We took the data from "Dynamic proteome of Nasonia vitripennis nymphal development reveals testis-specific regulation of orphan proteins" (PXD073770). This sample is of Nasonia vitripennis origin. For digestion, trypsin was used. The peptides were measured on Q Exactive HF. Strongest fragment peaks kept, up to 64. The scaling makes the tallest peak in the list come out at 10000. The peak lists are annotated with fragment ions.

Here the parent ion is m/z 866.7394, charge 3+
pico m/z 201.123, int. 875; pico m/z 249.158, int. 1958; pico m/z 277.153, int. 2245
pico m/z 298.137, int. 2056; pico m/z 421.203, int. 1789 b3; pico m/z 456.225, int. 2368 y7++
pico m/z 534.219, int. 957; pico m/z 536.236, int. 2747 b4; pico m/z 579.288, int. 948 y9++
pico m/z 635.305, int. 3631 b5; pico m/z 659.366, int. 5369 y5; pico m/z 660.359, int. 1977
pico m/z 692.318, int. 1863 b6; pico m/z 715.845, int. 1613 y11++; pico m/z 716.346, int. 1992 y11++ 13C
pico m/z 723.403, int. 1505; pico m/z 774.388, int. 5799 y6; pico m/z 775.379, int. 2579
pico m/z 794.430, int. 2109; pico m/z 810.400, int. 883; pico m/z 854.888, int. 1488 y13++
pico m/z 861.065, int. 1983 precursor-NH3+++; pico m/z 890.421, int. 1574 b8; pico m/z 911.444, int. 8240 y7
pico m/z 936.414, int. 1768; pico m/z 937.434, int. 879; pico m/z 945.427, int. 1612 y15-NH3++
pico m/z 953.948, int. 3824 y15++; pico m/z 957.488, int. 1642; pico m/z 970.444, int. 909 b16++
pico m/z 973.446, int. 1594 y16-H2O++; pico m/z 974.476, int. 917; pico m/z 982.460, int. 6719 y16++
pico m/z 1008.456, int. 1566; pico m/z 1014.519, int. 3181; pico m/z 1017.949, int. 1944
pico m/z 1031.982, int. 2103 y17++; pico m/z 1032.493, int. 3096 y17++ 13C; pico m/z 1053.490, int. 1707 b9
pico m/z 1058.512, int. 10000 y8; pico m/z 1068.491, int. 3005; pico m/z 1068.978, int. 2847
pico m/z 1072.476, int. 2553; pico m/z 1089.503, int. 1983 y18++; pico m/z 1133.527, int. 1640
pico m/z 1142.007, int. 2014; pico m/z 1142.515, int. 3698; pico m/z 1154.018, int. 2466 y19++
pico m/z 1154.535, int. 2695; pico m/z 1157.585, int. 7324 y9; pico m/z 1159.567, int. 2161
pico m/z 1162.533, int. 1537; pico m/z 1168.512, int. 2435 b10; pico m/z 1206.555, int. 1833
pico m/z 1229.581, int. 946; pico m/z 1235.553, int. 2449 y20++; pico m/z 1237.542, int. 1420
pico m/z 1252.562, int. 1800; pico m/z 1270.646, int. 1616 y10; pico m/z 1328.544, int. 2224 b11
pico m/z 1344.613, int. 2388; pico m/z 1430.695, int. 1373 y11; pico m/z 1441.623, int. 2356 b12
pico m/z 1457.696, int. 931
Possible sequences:
- KYEDVGPTYDC(cam)IVFHDGQIWR (prob. 0.99)
Modifications: carbamidomethylation on C11 | Formula: C118H168N30O35S | Calculated mass: 2597.2009 Da | Error: -1.7 ppm | Explained intensity: 62% | Bonds covered: 15 of 20 | Taxon: Nasonia vitripennis | Precursor neutral mass: 2597.196 Da | Stretches of unproven order: P7-T8, G17-R21